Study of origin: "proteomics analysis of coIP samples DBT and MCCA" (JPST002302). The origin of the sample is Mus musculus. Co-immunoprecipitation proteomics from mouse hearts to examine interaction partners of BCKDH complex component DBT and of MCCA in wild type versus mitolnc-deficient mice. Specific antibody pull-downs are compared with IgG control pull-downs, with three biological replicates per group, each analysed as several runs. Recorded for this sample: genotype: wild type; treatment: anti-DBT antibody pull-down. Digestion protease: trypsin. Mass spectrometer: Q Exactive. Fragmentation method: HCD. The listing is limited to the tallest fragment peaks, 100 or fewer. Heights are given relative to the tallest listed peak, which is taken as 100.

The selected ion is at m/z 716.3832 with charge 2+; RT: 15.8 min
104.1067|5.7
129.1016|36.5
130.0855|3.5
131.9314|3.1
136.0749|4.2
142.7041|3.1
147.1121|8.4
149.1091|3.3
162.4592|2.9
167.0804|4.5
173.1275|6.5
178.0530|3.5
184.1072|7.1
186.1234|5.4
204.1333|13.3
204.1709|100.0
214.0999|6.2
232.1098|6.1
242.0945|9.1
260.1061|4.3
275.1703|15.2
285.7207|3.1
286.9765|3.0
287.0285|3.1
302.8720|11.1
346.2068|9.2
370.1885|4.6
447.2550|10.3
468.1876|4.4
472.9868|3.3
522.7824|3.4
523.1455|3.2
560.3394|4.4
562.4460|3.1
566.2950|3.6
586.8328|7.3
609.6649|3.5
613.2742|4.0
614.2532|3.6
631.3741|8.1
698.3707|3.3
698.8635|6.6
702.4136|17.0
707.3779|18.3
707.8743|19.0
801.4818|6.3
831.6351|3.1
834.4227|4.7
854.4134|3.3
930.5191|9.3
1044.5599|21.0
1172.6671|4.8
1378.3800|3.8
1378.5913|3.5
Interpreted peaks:
129.1016  y1-H2O
130.0855  y1-NH3
147.1121  y1
186.1234  y2-H2O
204.1333  y2
232.1098  a2
242.0945  b2-H2O
260.1061  b2
275.1703  y3
346.2068  y4
370.1885  b3-H2O
447.2550  y5
522.7824  y11++
560.3394  y6
586.8328  y12++
613.2742  b5-H2O
614.2532  b5-NH3
631.3741  y7
702.4136  y8
707.3779  prec-H2O++
707.8743  prec-NH3++
801.4818  y9
854.4134  b8-H2O
930.5191  y10
1044.5599  y11
1172.6671  y12
Top candidate: QMKNEVAALTAAGK [almost certain, 99%]
Calculated mass: 1430.7551 Da; Explained intensity: 54%; Cleavages seen: 12 of 13; Taxon: Mus musculus; Observed mass: 1430.752 Da